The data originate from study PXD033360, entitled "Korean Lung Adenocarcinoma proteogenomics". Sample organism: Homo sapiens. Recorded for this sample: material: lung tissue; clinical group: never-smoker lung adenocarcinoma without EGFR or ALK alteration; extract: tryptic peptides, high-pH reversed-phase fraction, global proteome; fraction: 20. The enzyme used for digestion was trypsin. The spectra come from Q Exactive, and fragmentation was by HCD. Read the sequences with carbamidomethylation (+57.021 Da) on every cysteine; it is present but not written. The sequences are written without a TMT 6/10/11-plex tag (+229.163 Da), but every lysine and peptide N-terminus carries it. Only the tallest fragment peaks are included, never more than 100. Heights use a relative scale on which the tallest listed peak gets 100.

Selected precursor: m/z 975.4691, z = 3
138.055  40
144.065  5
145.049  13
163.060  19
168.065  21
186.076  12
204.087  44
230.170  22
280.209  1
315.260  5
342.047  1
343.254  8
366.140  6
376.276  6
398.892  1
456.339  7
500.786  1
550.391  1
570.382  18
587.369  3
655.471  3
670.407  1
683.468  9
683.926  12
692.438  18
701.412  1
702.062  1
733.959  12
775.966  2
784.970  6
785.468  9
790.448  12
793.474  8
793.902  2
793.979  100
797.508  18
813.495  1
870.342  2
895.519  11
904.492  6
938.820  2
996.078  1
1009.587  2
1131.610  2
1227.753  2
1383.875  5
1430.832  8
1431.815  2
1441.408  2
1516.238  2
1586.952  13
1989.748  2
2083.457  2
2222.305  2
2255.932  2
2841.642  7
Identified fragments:
  138.055 oxonium HexNAc fragment
  144.065 oxonium HexNAc fragment
  168.065 oxonium HexNAc-2H2O
  186.076 oxonium HexNAc-H2O
  204.087 oxonium HexNAc
  230.170 intact tag
  315.260 a1
  343.254 b1
  366.140 oxonium HexHexNAc
  376.276 y1
  456.339 b2
  570.382 b3
  587.369 y3
  655.471 a4
  683.468 b4
  692.438 Y0++
  701.412 y4
  793.979 Y1++
  797.508 b5
  895.519 Y2++
  1383.875 Y0
  1586.952 Y1
Proposed peptide: LLNINPN(HexNAc2Hex7)K, probability 90%
Modified residues: an N-glycan of composition HexNAc2Hex7 on N7
Bond coverage: 6 of 7
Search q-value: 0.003
Species: Homo sapiens
Neutral mass: 2923.385 Da